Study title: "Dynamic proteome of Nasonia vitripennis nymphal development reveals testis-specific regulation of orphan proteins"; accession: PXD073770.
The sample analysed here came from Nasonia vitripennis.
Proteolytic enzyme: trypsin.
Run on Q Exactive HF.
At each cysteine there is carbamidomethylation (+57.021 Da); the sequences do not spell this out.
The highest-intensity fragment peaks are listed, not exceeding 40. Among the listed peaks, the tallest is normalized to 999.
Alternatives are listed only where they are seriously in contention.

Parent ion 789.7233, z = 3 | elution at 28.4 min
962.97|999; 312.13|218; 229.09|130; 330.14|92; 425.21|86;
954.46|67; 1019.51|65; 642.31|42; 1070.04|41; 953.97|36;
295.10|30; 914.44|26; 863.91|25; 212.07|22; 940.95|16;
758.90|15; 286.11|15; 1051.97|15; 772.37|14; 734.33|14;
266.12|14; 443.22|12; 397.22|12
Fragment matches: 863.91 = y_17^2; 914.44 = y_18^2; 962.97 = y_19^2; 1019.51 = y_20^2; 1070.04 = y_21^2; 229.09 = b_2; 330.14 = b_3; 443.22 = b_4; 953.97 = y_19-H2O^2; 954.46 = y_19-NH3^2; 212.07 = b_2-NH3; 312.13 = b_3-H2O; 425.21 = b_4-H2O
Best hit: NNTIPTSNNVTSSTTAATSSSRR
Confidence: low, 60%
Neutral mass: 2366.148 Da